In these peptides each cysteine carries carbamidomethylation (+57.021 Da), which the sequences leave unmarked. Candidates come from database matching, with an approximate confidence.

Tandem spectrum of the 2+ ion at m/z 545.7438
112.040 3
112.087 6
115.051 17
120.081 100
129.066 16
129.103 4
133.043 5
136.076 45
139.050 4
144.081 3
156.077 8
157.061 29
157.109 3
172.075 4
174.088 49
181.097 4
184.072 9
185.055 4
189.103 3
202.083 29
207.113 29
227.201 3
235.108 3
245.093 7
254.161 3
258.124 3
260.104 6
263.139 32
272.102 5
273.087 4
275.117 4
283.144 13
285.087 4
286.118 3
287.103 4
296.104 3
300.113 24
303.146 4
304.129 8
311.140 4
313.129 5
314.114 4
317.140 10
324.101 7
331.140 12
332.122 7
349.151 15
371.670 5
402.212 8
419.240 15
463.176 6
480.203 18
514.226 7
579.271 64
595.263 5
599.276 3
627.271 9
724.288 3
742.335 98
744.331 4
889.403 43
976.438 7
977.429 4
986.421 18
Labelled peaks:
263.139: y2 +PF
419.240: y3 +R
579.271: y4 +C
742.335: y5 +Y
371.670: y5^2
889.403: y6 +F
976.438: y7 +S
202.083: b2 +NS
349.151: b3 +F
402.212: y3-NH3
480.203: y7-NH3^2
184.072: b2-H2O
185.055: b2-NH3
331.140: b3-H2O
332.122: b3-NH3
174.088: a2
207.113: int(SF-CO)
235.108: int(SF)
254.161: int(RP)
283.144: int(FY-CO)
296.104: int(YC-CO)
311.140: int(FY)
317.140: int(CR)
324.101: int(YC)
627.271: int(FYCR)
112.087: imm(R-NH3)
120.081: imm(F)
133.043: imm(C(cam))
136.076: imm(Y)
Interpretation: NSFYCRPF
Conf.: firm, 99%
Mods: only the fixed ones; Calculated mass: 1089.4702 Da; Mass error: +2.6 ppm; Backbone bonds with an ion: 6 of 7; Measured neutral mass: 1089.473 Da; Order not fixed by the main ion series: P7-F8

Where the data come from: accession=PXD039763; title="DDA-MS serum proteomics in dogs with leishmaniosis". Sample source (organism): Canis lupus familiaris. Sample conditions: material: serum; extract: SCX elution 100 mM NH4HCO3. Digestion: trypsin. The mass spectrometer was Q Exactive.